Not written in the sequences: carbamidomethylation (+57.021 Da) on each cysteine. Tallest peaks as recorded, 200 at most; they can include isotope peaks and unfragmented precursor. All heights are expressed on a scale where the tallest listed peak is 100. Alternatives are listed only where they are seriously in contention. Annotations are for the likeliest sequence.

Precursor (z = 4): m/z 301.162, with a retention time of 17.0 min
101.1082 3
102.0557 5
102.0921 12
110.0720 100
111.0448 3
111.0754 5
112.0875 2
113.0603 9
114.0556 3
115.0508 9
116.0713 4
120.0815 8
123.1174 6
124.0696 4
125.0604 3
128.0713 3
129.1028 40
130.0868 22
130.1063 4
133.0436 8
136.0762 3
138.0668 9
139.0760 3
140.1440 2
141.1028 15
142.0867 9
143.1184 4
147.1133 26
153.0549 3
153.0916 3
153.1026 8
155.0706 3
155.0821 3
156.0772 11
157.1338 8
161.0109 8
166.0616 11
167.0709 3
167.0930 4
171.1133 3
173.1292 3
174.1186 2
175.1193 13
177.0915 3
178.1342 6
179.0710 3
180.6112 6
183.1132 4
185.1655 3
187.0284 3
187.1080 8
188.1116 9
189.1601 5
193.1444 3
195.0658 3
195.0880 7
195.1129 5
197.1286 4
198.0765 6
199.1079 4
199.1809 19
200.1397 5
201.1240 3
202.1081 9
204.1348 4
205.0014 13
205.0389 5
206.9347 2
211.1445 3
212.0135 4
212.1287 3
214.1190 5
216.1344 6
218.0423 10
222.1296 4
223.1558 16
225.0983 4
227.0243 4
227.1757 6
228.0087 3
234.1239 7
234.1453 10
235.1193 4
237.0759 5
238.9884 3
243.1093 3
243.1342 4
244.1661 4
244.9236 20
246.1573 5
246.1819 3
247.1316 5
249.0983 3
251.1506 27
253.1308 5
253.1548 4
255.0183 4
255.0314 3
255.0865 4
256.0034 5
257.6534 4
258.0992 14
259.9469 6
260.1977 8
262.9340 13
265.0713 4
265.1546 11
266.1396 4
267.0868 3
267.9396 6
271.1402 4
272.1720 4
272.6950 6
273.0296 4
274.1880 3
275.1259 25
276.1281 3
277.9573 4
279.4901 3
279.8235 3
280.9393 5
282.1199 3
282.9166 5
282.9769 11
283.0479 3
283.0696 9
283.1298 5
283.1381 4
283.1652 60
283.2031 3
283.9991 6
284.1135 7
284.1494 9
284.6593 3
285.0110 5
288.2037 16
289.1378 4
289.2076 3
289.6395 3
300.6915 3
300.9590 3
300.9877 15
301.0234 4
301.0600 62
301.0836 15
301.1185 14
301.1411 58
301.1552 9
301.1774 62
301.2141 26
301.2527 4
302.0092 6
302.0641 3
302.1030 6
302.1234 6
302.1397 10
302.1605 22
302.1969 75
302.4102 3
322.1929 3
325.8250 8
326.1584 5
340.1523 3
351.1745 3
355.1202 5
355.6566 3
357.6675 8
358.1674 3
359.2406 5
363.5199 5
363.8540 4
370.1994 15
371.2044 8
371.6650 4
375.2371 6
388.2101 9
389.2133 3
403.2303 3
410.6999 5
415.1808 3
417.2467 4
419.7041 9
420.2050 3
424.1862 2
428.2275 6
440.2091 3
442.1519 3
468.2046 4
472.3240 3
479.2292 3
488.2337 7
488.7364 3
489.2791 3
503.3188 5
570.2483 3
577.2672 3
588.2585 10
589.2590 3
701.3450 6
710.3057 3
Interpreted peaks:
147.1133: y1
234.1453: y2
428.2275: y4
588.2585: y5
701.3450: y6
351.1745: y6(2+)
419.7041: y7(2+)
488.2337: y8(2+)
325.8250: y8(3+)
363.5199: y9(3+)
227.1757: b2
251.1506: b4(2+)
129.1028: y1-H2O
130.0868: y1-NH3
216.1344: y2-H2O
570.2483: y5-H2O
410.6999: y7-H2O(2+)
479.2292: y8-H2O(2+)
199.1809: a2
282.1199: GHS internal
355.1202: CGH internal
388.2101: LHH internal
442.1519: CGHS internal
468.2046: HLCG internal
101.1082: immonium K
110.0720: immonium H
133.0436: immonium C(cam)
111.0754: immonium H iso1
130.1063: y1-H2O iso1
326.1584: y8(3+) iso1
363.8540: y9(3+) iso1
389.2133: LHH internal iso1
420.2050: y7(2+) iso1
488.7364: y8(2+) iso1
589.2590: y5 iso1
Peptide candidates: {"LLHHLCGHSK": 0.99}
Intensity explained: 23%; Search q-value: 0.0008; Source protein: Fanconi anemia group D2 protein (FANCD2, Q9BXW9); Position in protein: 1337-1346; Species: Homo sapiens; Stretches of unproven order: G7-H8

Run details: The sample analysed here came from Homo sapiens. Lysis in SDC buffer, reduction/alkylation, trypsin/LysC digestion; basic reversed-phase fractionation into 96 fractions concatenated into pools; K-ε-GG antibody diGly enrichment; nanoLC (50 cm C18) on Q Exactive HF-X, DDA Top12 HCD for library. Recorded for this sample: strain: U2OS; material: cells; treatment: MG132 (proteasome inhibitor); dose: 10 µM; time: 4 h; medium: DMEM with 10% fetal bovine serum; extract: diGly (K-ε-GG) antibody enrichment; fraction: pool P2. Proteins were cut into peptides with trypsin. Fragmentation method: HCD.